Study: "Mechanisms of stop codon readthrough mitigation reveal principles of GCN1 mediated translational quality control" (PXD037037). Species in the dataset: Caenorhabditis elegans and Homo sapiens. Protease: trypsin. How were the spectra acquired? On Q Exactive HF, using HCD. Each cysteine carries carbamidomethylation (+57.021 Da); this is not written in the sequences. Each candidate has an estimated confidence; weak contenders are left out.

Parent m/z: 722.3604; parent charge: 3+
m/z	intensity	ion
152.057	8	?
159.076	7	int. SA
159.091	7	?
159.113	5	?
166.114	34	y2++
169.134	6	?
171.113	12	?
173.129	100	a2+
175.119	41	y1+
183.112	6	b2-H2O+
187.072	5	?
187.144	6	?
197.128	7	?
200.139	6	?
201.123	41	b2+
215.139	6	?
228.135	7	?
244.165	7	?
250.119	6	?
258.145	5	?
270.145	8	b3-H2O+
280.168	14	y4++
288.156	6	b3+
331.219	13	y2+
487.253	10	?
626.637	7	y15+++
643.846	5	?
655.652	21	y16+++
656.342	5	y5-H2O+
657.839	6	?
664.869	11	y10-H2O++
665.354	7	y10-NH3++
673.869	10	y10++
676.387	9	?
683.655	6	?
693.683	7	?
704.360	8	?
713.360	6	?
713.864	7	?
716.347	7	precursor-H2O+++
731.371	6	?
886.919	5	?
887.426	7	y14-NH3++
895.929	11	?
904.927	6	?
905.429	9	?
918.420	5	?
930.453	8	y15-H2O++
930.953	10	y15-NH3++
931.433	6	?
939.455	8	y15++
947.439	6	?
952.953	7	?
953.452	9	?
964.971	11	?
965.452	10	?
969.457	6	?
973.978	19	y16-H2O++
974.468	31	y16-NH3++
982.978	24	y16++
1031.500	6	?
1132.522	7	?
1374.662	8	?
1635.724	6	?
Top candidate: SLSSAEEDFRQLQDLDRR (90%)
Calculated mass: 2164.0509 Da; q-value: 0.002